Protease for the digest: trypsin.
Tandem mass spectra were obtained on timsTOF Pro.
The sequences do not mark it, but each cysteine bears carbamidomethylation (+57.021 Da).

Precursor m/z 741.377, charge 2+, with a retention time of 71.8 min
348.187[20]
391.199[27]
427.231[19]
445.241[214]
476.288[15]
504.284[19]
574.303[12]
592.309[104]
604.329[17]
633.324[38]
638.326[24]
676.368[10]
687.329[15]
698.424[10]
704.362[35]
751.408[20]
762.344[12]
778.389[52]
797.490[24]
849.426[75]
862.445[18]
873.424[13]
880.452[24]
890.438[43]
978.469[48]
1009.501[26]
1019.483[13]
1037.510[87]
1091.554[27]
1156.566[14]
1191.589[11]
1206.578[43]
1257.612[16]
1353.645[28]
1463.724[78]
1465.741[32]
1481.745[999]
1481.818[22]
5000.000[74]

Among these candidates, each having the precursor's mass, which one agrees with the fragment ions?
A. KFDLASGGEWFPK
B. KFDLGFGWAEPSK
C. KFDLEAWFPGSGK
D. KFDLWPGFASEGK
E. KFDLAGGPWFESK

Final answer: C, KFDLEAWFPGSGK. b and y ions with a match: 6 for A, 6 for B, 16 for C, 7 for D and 6 for E.

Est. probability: 0.99
What each peak is: 348.19 is y4; 445.24 is y5; 592.31 is y6; 778.39 is y7; 849.43 is y8; 978.47 is y9; 1091.55 is y10; 1206.58 is y11; 1353.65 is y12; 391.20 is b3; 504.28 is b4; 633.32 is b5; 704.36 is b6; 890.44 is b7; 1037.51 is b8; 1191.59 is b10; 427.23 is y5-H2O; 574.30 is y6-H2O; 687.33 is b6-NH3; 476.29 is a4; 676.37 is a6; 862.45 is a7; 1481.75 is parent